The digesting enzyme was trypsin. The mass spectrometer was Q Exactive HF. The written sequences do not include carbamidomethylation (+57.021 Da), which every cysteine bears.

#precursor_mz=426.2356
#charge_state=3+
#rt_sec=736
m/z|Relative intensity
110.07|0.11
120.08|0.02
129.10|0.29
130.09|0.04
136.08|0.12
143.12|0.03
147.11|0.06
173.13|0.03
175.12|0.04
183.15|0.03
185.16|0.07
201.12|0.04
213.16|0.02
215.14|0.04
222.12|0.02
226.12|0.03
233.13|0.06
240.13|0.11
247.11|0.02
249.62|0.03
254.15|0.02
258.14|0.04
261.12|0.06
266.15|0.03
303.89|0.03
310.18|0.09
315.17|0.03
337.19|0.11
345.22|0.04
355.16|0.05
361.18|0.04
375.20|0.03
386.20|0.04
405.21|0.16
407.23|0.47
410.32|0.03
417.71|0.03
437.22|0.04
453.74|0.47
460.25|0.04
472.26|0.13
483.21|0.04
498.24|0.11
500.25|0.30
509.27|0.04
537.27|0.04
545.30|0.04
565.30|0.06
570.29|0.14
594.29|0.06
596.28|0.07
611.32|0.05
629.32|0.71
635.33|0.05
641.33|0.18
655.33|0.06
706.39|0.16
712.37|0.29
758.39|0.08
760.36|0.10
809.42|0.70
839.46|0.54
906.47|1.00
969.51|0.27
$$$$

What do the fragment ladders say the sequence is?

The precursor m/z of 426.2356 at charge 3+ translates to a neutral mass of 1275.685 Da.

Reading the y ions from the C-terminus, with water plus a proton (19.018) as the start:
y1 147.11: +128.09 = K
y2 310.18: +163.07 = Y
y3 407.23: +97.05 = P
y4 570.29: +163.06 = Y
y5 641.33: +71.04 = A
y6 712.37: +71.04 = A
y7 809.42: +97.05 = P
y8 906.47: +97.05 = P
The gap from the last y ion to the whole peptide (MH+) is 370.22, which corresponds to a gap of unknown composition

Putting the steps together: [370.22]PPAAYPYK. This is not a full sequence.

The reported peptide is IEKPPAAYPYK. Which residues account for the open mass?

The gap of 370.22 is IEK, calculated 370.222.
Whole peptide: calculated 1275.686 Da, measured 1275.685.

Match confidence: confident, 99%
Explained peaks: y8+ = 906.47, y7+ = 809.42, y3+ = 407.23, y8++ = 453.74, int. PPAAY = 500.25, y1-H2O+ = 129.10, y6+ = 712.37, y5+ = 641.33, y7++ = 405.21, y4+ = 570.29, immonium Y = 136.08, int. PAA = 240.13, int. PPAA = 337.19, y2+ = 310.18, y1+ = 147.11, int. YP-CO = 233.13, int. YP = 261.12, int. EK = 258.14, a2+ = 215.14, y9-NH3++ = 509.27, y1-NH3+ = 130.09, int. PPA = 266.15